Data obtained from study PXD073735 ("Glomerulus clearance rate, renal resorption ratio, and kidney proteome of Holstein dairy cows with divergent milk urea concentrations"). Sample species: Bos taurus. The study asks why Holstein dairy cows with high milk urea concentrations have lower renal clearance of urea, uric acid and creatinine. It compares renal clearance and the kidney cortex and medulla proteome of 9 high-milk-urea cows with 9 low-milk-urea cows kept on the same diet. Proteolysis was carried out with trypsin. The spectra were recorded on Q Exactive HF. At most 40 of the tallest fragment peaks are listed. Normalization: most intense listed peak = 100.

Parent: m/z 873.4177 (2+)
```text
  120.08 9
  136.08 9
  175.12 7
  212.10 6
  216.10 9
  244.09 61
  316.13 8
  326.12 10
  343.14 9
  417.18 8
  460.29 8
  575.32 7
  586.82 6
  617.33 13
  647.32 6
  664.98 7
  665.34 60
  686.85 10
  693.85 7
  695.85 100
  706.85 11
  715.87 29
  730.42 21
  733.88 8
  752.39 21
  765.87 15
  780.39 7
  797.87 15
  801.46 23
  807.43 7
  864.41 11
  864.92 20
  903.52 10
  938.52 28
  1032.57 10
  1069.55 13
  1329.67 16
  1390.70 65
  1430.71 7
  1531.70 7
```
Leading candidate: WETPYMHALAAAAASR
Match probability: 90%
Modifications: none
Chemical formula: C78H116N22O22S
Calculated monoisotopic mass: 1744.8355 Da
Precursor error: -8.4 ppm
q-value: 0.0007
Organism: Bos taurus
Order taken from the database: P4-Y5, A10-S15
Ion assignments: 175.12 -> y1, 617.33 -> y7, 730.42 -> y8, 801.46 -> y9, 938.52 -> y10, 1069.55 -> y11, 1329.67 -> y13, 665.34 -> y13^2, 1430.71 -> y14, 715.87 -> y14^2, 780.39 -> y15^2, 316.13 -> b2, 417.18 -> b3, 706.85 -> y14-H2O^2, 864.41 -> prec-H2O^2, 864.92 -> prec-NH3^2, 136.08 -> immonium Y